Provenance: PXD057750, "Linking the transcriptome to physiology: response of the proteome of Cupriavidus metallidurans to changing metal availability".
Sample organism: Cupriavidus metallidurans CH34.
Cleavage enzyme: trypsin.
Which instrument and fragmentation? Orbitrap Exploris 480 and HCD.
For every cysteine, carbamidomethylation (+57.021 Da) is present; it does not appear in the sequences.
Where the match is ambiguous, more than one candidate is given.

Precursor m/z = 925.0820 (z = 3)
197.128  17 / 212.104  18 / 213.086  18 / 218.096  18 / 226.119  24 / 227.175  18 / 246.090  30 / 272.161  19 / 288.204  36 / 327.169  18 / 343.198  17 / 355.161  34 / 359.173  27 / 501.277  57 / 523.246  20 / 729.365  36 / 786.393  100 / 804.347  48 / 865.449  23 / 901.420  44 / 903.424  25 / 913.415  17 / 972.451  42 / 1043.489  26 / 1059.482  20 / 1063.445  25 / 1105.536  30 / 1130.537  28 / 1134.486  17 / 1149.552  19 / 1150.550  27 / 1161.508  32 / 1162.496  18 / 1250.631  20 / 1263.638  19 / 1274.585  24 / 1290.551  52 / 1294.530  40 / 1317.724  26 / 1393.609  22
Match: (-17.03)-QAATPALAAVDCDIVCACVGNDDDLR
Match confidence: strong
Elemental formula: C112H181N33O43S3
Monoisotopic mass: 2772.2153 Da
Mass error: +3.2 ppm
Matched intensity: 30%
Bond coverage: 10 of 25
Species: Cupriavidus metallidurans
Neutral mass: 2772.224 Da
Assigned peaks:
197.128  17 [unknown] / 212.104  18 [unknown] / 213.086  18 [unknown] / 218.096  18 [unknown] / 226.119  24 [a3] / 227.175  18 [unknown] / 246.090  30 [unknown] / 272.161  19 [unknown] / 288.204  36 [y2] / 327.169  18 [a4] / 343.198  17 [unknown] / 355.161  34 [b4] / 359.173  27 [unknown] / 501.277  57 [unknown] / 523.246  20 [b6] / 729.365  36 [unknown] / 786.393  100 [unknown] / 804.347  48 [y7] / 865.449  23 [unknown] / 901.420  44 [unknown] / 903.424  25 [y8] / 913.415  17 [unknown] / 972.451  42 [unknown] / 1043.489  26 [unknown] / 1059.482  20 [unknown] / 1063.445  25 [y9] / 1105.536  30 [unknown] / 1130.537  28 [unknown] / 1134.486  17 [y10] / 1149.552  19 [unknown] / 1150.550  27 [unknown] / 1161.508  32 [y21++] / 1162.496  18 [unknown] / 1250.631  20 [unknown] / 1263.638  19 [unknown] / 1274.585  24 [unknown] / 1290.551  52 [unknown] / 1294.530  40 [y11] / 1317.724  26 [unknown] / 1393.609  22 [y12]